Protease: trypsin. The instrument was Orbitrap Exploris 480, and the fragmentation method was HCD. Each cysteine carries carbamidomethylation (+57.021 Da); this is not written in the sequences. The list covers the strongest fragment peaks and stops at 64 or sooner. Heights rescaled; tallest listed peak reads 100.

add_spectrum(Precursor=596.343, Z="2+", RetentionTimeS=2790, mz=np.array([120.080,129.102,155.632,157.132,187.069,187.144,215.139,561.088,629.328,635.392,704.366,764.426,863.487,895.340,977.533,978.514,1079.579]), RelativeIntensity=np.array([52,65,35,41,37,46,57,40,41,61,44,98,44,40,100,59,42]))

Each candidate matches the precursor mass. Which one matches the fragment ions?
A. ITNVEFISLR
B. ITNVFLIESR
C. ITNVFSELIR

Answer: A

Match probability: 90%
What each peak is:
- 120.080: Imm-F
- 187.144: a2
- 215.139: b2
- 635.392: y5
- 704.366: b6
- 764.426: y6
- 863.487: y7
- 977.533: y8